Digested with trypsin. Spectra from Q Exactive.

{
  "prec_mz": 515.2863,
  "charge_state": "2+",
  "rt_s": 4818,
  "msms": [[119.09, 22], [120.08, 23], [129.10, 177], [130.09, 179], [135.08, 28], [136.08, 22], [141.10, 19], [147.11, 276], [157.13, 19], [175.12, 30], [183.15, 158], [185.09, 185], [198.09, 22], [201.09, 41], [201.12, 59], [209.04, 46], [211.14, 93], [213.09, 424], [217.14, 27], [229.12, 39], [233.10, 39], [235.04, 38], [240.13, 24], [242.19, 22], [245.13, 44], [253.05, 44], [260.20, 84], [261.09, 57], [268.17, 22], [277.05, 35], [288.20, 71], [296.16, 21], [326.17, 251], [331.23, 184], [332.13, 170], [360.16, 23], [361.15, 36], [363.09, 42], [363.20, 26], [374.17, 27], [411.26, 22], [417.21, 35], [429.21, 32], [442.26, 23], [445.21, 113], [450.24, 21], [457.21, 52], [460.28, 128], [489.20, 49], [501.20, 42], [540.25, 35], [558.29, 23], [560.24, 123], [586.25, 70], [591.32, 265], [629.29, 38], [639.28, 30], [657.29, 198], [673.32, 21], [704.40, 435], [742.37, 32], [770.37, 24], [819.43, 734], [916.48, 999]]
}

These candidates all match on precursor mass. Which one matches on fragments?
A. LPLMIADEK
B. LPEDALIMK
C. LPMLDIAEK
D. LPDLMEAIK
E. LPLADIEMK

D

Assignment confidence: 0.99
Ion assignments: y8 (916.48) | y7 (819.43) | y6 (704.40) | int. PD (213.09) | y1 (147.11) | y5 (591.32) | b3 (326.17) | int. PDLMEA (657.29) | int. PD-CO (185.09) | y3 (331.23) | y1-NH3 (130.09) | y1-H2O (129.10) | int. MEA (332.13) | a2 (183.15) | y4 (460.28) | int. LMEA (445.21) | b2 (211.14) | y2 (260.20) | int. PDLME (586.25) | int. DL-CO (201.12) | int. ME (261.09) | int. PDLM (457.21) | int. DLME (489.20) | int. LM (245.13) | int. EA (201.09) | int. ME-CO (233.10) | int. DL (229.12) | int. LME (374.17) | int. LM-CO (217.14) | b7 (770.37) | int. DLM (360.16) | y4-H2O (442.26) | y2-H2O (242.19) | y5++ (296.16)